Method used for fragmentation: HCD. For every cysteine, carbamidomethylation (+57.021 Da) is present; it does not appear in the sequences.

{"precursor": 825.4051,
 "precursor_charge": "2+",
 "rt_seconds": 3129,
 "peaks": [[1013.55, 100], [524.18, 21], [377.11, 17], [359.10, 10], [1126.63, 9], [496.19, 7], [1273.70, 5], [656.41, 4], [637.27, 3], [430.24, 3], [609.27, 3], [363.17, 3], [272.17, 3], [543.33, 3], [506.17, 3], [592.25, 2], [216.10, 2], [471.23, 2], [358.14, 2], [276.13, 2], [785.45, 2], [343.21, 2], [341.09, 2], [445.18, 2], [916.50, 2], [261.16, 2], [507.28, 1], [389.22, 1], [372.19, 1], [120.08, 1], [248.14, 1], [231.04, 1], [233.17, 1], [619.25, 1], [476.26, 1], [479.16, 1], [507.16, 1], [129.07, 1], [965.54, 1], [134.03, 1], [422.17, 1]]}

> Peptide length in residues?
14 amino acid residues.

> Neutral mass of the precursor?
In daltons, 1648.796, from (m/z − 1.00728) × 2.

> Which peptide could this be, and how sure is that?
CSQ[+0.9840]FIPMEIISAPR (confidence 99%)

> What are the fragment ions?
272.17: y2, 343.21: y3, 430.24: y4, 543.33: y5, 656.41: y6, 785.45: y7, 916.50: y8, 1013.55: y9, 507.28: y9++, 1126.63: y10, 1273.70: y11, 377.11: b3, 524.18: b4, 637.27: b5, 359.10: b3-H2O, 506.17: b4-H2O, 507.16: b4-NH3, 619.25: b5-H2O, 496.19: a4, 609.27: a5, 233.17: internal FI-CO, 261.16: internal FI, 358.14: internal PME, 471.23: internal IPME, 120.08: Imm-F

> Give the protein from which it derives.
Cytosolic 10-formyltetrahydrofolate dehydrogenase (ALDH1L1, O75891), residues 86 to 99.